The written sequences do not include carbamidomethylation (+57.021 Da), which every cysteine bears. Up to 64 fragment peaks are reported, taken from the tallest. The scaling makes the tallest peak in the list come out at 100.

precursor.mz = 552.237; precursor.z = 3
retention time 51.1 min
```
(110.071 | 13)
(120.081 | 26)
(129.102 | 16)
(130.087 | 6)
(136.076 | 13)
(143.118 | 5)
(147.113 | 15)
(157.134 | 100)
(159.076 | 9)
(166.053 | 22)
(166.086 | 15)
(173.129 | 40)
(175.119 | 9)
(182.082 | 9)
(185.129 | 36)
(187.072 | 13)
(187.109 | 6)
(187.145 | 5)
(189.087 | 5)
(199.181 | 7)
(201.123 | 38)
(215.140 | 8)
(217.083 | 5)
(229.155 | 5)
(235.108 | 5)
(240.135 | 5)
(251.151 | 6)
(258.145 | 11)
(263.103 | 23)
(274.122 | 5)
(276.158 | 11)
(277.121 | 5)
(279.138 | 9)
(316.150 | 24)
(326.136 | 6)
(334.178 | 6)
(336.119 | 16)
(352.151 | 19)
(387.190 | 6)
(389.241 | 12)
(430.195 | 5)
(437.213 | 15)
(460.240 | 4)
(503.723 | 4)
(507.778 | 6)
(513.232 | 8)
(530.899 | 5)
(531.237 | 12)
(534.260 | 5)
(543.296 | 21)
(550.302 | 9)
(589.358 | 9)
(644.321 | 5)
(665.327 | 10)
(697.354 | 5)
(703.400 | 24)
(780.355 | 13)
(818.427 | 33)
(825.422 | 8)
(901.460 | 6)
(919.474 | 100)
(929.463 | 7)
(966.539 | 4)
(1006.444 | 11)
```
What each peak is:
imm(F) 120.08
y1 175.12
y3 437.21
y8++ 503.72
p-CH4SO+++ 530.90
y4 550.30
y5 665.33
y6 780.36
y8 1006.44
Shortlist:
#1 M[Oxidation]EDKEPEDDLFDR	75%
Neutral mass: 1653.689 Da

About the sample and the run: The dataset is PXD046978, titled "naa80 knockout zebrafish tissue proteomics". Sample organism: Danio rerio. Recorded for this sample: material: gut; genotype: wild type. The protease used was trypsin. Spectra were acquired by HCD fragmentation; the instrument was Orbitrap Exploris 480.